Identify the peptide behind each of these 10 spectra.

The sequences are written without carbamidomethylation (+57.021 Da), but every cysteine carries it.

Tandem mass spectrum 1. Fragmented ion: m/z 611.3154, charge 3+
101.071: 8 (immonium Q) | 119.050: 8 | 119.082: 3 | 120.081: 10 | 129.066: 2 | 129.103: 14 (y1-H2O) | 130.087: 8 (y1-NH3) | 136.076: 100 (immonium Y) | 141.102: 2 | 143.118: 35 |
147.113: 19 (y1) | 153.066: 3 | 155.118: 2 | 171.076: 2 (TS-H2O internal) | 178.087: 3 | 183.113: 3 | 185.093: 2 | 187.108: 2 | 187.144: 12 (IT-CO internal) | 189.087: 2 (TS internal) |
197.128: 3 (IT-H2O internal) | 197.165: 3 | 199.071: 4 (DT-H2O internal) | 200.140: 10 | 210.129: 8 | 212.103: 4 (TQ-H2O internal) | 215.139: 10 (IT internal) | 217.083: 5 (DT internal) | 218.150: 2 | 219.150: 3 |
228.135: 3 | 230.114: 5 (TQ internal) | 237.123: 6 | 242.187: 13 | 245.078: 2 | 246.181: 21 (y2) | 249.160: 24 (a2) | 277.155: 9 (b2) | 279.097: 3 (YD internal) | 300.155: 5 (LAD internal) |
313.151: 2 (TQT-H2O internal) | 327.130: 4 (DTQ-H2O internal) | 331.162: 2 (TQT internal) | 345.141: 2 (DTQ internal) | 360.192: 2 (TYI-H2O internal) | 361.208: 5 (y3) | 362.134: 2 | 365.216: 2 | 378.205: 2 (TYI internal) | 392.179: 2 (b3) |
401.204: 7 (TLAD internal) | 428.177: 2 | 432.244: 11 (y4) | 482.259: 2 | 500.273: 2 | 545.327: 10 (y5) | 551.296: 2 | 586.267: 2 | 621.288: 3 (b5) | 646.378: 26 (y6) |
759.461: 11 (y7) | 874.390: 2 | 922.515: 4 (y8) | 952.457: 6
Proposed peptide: LYDTQTSTYITLADVK (confidence 0.99)
Molecular formula: C82H130N18O29
Taxon: Cupriavidus necator

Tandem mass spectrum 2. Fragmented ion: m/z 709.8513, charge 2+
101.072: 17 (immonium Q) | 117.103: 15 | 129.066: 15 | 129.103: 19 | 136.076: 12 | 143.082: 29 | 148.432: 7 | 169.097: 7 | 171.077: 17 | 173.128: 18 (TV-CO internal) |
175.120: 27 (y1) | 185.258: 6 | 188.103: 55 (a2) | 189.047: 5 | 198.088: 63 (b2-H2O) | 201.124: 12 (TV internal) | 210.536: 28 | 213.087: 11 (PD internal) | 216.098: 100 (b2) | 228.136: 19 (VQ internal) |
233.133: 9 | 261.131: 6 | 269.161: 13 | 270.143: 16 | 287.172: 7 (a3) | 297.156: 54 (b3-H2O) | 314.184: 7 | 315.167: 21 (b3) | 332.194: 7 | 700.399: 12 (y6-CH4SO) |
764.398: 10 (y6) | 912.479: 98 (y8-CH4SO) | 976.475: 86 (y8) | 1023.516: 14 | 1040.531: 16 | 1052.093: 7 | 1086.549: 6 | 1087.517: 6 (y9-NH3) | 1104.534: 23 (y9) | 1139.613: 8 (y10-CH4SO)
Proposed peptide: NTVQPDLSM(+15.99)IER (confidence 0.90)
Molecular formula: C58H99N17O22S
Taxon: Cupriavidus necator

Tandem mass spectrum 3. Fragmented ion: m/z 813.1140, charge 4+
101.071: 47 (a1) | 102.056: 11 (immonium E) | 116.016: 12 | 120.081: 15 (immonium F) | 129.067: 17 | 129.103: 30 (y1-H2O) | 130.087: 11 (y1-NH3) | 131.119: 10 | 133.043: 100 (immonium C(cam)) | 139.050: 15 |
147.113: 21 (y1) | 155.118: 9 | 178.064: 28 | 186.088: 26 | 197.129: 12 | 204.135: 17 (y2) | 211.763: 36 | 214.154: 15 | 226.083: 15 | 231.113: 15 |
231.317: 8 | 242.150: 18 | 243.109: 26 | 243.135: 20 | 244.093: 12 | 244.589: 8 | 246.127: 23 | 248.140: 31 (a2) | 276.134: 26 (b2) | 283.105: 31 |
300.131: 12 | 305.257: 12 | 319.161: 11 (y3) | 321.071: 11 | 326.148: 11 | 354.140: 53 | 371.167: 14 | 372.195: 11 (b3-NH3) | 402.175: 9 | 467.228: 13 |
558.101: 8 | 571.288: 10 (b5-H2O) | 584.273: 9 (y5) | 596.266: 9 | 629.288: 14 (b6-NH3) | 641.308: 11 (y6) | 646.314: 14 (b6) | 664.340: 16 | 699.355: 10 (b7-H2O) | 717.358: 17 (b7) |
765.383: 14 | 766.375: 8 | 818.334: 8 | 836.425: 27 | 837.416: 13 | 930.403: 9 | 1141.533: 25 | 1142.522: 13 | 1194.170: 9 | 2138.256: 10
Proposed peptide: QFIEAGACCIQIENQVSDEKQCGHQDGK (confidence 0.90)
Molecular formula: C132H209N41O49S3
Taxon: Cupriavidus necator

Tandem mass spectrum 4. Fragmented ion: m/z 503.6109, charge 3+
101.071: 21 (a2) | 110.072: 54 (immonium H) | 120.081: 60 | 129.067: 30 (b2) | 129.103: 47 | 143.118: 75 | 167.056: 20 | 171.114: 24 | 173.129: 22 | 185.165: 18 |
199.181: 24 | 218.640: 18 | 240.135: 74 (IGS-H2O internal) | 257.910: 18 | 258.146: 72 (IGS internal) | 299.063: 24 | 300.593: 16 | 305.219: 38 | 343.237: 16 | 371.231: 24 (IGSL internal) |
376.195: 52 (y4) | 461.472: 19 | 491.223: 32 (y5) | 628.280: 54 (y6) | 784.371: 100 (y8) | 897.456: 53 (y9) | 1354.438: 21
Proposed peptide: AGIGSLLLGVHDSGGR (confidence 0.90)
Molecular formula: C64H109N21O21
Taxon: Cupriavidus necator

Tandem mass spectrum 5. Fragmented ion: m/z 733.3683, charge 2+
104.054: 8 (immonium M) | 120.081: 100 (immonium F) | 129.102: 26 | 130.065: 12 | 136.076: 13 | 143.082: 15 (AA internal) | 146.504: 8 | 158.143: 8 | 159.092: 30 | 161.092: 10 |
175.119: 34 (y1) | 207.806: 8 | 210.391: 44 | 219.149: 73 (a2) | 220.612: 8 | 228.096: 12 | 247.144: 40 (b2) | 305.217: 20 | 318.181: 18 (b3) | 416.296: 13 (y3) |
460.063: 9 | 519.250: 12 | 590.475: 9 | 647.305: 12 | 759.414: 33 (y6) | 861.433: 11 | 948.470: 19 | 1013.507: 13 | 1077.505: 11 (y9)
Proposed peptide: FVAAGM(+15.99)NPMDLKR (confidence 0.98)
Molecular formula: C63H104N18O18S2
Taxon: Cupriavidus necator

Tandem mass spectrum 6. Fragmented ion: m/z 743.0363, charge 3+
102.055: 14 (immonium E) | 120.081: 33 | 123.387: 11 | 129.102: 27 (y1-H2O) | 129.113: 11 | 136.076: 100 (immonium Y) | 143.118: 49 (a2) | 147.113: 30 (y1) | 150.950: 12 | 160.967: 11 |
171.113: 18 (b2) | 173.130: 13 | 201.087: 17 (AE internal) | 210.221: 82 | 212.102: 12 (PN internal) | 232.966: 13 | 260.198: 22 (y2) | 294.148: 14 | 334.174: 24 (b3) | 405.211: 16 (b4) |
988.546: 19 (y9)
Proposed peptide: AVYAYAENIEDPNSLM(+15.99)AVLK (confidence 0.90)
Molecular formula: C99H155N23O33S
Taxon: Cupriavidus necator

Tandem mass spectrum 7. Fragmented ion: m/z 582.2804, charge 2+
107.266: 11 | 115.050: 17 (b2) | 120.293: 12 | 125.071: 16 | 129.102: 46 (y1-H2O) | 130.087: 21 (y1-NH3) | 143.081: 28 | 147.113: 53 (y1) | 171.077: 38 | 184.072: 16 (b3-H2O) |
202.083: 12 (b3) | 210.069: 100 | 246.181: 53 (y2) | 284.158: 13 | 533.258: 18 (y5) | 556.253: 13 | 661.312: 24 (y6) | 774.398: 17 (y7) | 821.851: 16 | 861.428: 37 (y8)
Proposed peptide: GGSTSLQDGDVK (confidence 0.99)
Molecular formula: C46H78N14O21

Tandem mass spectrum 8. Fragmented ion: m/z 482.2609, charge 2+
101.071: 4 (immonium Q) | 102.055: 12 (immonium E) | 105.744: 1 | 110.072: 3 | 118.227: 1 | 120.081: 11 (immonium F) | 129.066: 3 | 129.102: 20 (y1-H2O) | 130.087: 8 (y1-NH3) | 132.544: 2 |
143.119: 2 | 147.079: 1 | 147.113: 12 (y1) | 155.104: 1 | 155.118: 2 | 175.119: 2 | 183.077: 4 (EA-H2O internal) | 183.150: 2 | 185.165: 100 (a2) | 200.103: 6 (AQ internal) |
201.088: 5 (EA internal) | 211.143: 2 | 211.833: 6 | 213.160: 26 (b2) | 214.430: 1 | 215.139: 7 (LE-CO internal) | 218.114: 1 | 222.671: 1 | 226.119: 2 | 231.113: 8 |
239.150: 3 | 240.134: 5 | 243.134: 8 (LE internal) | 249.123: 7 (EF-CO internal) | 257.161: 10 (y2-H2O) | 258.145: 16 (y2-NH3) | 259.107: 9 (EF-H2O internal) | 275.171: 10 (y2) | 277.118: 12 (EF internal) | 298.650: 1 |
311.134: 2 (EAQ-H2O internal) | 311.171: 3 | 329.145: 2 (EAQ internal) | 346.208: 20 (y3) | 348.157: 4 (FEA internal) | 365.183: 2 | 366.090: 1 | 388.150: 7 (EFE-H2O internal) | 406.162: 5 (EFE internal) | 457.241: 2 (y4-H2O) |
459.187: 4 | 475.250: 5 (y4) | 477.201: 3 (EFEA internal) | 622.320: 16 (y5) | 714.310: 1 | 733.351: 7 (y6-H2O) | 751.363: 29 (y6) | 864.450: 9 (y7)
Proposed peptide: VLEFEAQK (confidence 0.99)
Molecular formula: C44H70N10O14
Taxon: Cupriavidus necator

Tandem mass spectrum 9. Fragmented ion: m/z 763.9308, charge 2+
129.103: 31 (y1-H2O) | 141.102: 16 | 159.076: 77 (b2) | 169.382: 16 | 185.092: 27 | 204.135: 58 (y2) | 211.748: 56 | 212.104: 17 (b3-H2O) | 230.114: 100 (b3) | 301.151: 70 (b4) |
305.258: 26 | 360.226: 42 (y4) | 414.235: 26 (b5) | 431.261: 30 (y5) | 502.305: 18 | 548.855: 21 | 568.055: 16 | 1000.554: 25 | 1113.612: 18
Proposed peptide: SAAALLEQLQAAGVGK (confidence 0.99)
Molecular formula: C66H115N19O22
Taxon: Cupriavidus necator

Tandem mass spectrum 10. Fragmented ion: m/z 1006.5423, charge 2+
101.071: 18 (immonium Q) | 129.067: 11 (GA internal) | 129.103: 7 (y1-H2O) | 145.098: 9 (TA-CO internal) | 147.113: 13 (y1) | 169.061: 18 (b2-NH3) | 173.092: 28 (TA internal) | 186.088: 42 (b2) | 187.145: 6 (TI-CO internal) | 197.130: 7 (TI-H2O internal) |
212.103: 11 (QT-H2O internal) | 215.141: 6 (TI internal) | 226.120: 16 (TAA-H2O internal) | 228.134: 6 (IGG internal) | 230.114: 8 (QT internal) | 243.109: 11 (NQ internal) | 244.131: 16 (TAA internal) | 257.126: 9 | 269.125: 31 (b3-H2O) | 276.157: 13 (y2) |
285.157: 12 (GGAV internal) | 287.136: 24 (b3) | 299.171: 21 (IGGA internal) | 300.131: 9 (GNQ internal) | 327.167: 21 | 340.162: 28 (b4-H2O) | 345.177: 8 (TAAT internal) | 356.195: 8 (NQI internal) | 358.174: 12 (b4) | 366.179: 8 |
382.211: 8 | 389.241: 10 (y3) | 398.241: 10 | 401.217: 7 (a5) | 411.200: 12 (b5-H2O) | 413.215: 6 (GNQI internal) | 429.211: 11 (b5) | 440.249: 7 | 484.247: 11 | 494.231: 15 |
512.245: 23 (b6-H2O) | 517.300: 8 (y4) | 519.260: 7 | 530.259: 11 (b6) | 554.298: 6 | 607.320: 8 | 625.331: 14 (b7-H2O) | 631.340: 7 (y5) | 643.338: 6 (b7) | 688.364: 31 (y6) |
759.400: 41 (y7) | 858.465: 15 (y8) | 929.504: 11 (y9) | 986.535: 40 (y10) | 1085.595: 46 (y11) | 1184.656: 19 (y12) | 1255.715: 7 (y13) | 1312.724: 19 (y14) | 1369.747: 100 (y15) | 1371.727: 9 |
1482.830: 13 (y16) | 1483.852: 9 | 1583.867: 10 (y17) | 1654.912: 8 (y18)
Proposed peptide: GQTAATIGGAVVGAVAGNQIEK (confidence 0.99)
Molecular formula: C85H146N26O30
Taxon: Cupriavidus necator

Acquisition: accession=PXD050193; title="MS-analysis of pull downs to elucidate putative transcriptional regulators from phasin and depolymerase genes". Species: Cupriavidus necator H16. Promoter pull-down assays with crude protein extracts of a Ralstonia eutropha (Cupriavidus necator) H16-derived PHA copolymer-producing strain were used to find putative transcriptional regulators of the phasin gene phaP1 and the depolymerase genes phaZ3 and phaZ5. Extracts came from the growth phase (24 h, basal PHA) and the PHA-accumulation phase (72 h) on canola oil. The peptides come from proteins digested with trypsin. The measurements were made on Q Exactive HF. Multiply charged fragments may be listed at their singly charged m/z, since the data were charge-deconvoluted.